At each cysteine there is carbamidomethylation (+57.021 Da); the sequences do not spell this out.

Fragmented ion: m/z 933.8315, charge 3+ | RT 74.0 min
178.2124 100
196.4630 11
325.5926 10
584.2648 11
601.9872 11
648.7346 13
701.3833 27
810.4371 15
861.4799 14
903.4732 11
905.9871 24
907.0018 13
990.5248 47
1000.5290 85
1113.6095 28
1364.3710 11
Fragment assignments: 701.38 = y6, 903.47 = y8 +TT, 1000.53 = y9 +P, 1113.61 = y10 +L, 861.48 = b8, 990.52 = b9 +E, 584.26 = int(EPK[GG]D), 810.44 = int(PK[GG]DEIL)
Hits: {"LPDHVSIVEPK[GG]DEILPTTPISEQK": 0.90}
Modified residues: a diglycine remnant of ubiquitin on K11
Chemical formula: C124H203N31O42
Theoretical neutral mass: 2798.4702 Da
Explained intensity: 55%
Backbone bonds with an ion: 6 of 23
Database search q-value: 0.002
Taxon: Homo sapiens
Cleavage: one end was not made by the enzyme

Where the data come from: Organism(s): Homo sapiens. Sample details: strain: HEK293T; material: cells; genotype: mysterin ATPase mutant (K2426A/K2775A) overexpression; extract: K-ε-GG ubiquitin remnant peptide enrichment. Digestion of the proteins employed trypsin. Instrument: Orbitrap Fusion Lumos; fragmentation: HCD.